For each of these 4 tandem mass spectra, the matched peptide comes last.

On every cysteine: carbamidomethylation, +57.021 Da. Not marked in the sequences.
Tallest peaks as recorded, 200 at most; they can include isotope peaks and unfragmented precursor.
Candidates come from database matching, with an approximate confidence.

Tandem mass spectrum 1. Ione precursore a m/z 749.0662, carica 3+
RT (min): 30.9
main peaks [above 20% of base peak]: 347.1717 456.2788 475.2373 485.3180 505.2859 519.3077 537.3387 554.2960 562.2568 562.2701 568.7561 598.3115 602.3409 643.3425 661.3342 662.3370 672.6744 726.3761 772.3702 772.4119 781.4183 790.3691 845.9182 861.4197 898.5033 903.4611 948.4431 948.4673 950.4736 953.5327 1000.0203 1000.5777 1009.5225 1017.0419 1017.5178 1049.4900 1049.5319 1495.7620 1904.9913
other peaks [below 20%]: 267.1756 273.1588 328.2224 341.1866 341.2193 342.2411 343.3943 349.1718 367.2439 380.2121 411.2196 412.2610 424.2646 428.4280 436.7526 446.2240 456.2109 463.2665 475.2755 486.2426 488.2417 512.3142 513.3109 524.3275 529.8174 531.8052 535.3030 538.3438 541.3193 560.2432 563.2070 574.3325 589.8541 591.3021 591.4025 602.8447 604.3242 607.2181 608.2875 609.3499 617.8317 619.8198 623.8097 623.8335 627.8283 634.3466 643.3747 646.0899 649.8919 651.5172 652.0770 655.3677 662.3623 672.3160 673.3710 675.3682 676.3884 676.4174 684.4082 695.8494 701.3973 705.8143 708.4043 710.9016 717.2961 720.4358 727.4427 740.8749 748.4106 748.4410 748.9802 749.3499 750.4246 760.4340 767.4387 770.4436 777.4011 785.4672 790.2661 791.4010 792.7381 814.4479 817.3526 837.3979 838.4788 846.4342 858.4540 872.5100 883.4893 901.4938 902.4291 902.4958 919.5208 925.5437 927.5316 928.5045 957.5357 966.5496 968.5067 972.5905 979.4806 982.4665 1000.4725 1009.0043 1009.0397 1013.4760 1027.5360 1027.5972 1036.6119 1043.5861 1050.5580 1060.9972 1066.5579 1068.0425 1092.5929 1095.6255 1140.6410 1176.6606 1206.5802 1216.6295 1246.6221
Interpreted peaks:
y3 +DGR: 347.17
y4 +Q: 475.24
y5 +S: 562.26
y6 +V: 661.33
y7 +E: 790.37
y8 +A: 861.42
y9 +S: 948.44
y10 +T: 1049.49
y16++: 845.92
y18 +TL: 1904.99
y20++ +VQ: 1066.56
b3 +IVQ: 341.22
b6 +TLE: 684.41
b9 +TKS: 1000.58
y7-H2O: 772.37
y16-NH3++: 837.40
b4-H2O: 424.26
b5-H2O: 537.34
b7-H2O: 767.44
b11-H2O++: 589.85
b20-NH3++: 1027.54
int(KSPV): 412.26
b5-H2O M+1: 538.34
y6 M+1: 662.34
Matches: {"IVQTLETKSPVTSAEVSQDGR": "confident"}
Mods: none; Cleavages seen: 13 of 20

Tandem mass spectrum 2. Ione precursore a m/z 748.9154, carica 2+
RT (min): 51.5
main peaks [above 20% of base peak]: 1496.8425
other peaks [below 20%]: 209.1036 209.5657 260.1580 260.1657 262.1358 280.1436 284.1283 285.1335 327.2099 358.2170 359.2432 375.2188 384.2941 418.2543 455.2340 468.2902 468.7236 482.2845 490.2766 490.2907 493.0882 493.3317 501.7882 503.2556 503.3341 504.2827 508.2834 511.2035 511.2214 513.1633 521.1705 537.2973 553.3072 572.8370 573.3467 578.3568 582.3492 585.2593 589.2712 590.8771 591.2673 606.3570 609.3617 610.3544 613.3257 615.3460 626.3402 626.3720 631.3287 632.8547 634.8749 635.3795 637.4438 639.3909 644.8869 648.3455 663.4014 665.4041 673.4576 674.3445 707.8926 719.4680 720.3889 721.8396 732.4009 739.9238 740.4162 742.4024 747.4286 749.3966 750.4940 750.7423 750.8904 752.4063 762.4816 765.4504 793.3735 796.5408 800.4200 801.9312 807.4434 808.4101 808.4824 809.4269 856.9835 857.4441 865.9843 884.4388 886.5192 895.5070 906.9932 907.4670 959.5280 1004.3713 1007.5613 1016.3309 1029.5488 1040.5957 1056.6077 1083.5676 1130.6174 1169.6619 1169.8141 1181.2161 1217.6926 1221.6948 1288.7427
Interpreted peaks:
y7: 807.44
y9 +SL: 1007.56
y9++: 504.28
y11 +PI: 1217.69
y11++: 609.36
y12 +A: 1288.74
b2 +HA: 209.10
b3 +A: 280.14
b5 +PI: 490.28
y6-H2O: 732.40
b3-H2O: 262.14
precursor-H2O++: 739.92
precursor-NH3++: 740.42
precursor: 1496.84
Matches: {"HAAPISLGSFDLLR": "fairly confident"}
Mods: none; Cleavages seen: 4 of 13

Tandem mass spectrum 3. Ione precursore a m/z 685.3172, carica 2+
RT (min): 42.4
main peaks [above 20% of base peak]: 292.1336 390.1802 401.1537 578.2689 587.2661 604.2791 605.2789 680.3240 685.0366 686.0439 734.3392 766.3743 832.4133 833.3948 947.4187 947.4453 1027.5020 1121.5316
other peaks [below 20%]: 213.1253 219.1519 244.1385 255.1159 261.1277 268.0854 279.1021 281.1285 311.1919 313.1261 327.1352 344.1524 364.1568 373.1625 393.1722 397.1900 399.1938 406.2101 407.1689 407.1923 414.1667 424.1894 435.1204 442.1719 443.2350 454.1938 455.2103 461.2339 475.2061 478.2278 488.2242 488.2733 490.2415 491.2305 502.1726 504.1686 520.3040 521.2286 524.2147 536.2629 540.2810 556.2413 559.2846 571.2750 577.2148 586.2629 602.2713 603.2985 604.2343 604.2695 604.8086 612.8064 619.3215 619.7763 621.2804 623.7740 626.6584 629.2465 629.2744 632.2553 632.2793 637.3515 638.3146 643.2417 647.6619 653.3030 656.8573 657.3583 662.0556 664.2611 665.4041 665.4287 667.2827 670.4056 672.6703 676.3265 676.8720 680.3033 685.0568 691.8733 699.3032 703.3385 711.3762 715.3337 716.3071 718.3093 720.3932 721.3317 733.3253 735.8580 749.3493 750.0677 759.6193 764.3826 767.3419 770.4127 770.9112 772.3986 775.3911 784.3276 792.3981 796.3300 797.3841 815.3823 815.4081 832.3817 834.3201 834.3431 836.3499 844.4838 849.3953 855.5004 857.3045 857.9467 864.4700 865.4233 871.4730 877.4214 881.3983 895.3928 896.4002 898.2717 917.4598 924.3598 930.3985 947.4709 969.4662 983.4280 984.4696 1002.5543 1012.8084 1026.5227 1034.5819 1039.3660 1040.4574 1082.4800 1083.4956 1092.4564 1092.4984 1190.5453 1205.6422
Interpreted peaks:
y6: 766.37
b4: 344.15
b6 +PY: 604.28
b7 +E: 733.33
b8 +V: 832.38
b9 +D: 947.42
y4-NH3: 521.23
y5-H2O: 619.32
y6-NH3: 749.35
b4-NH3: 327.14
b5-NH3: 424.19
b6-H2O: 586.26
b7-NH3: 716.31
b9-NH3: 930.40
b10-H2O: 1092.46
precursor-H2O++: 676.33
b6 M+1: 605.28
Matches: {"AGTNPYEVDYQI": "fairly confident"}
Mods: none; Cleavages seen: 5 of 11

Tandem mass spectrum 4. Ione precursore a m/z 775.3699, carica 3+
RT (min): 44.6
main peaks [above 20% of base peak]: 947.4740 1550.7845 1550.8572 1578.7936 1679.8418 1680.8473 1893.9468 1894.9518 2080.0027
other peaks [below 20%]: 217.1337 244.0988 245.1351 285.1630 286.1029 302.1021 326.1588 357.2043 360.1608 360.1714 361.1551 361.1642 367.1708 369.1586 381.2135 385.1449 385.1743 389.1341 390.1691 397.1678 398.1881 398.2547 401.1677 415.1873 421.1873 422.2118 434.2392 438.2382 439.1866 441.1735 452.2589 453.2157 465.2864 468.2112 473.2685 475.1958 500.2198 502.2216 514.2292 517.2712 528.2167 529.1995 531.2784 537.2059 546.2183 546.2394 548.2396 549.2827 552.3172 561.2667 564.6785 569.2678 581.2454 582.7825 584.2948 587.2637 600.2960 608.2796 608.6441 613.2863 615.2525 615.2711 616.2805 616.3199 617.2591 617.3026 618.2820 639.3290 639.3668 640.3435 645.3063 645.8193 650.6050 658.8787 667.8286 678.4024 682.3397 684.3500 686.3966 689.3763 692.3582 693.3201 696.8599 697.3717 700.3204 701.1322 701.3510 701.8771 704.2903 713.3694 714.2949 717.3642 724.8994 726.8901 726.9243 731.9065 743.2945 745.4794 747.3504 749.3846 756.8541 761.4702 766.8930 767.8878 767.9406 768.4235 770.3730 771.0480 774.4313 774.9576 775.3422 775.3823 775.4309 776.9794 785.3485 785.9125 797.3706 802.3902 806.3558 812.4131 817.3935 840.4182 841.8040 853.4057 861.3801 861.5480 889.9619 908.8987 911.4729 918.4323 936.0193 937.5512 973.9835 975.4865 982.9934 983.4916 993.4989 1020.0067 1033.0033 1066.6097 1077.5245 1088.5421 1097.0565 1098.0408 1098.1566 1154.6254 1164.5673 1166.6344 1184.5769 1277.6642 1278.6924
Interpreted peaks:
y3 +NCK: 421.19
y4 +K: 549.28
y6++ +VI: 381.21
y10: 1164.57
y10++: 582.78
y11 +I: 1277.66
y11++: 639.33
y14 +DSV: 1578.79
y15 +T: 1679.84
y15++: 840.42
y16++ +V: 889.96
y17 +D: 1893.95
y17++: 947.47
y18++ +A: 982.99
y19 +D: 2080.00
y20++ +L: 1097.06
b2 +ML: 245.14
b3 +D: 360.16
b5 +AD: 546.22
b6 +V: 645.31
b8 +TD: 861.38
y4-H2O: 531.28
y18-H2O++: 973.98
y20-NH3++: 1088.54
b5-H2O: 528.22
a2: 217.13
a6: 617.30
precursor+++: 775.38
int(DAD): 302.10
int(LDAD): 415.19
y18++ M+1: 983.49
y15 M+1: 1680.85
y17 M+1: 1894.95
Matches: {"MLDADVTDSVIGEGCVIKNCK": "fairly confident"}
Mods: only the fixed ones; Cleavages seen: 13 of 20

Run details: The sample analysed here came from Arabidopsis thaliana. Sample conditions: material: seedlings; time: 10 days; extract: anti-GFP immunoprecipitation. Digestion was done with trypsin. Note that the data were acquired on timsTOF Pro with CID fragmentation.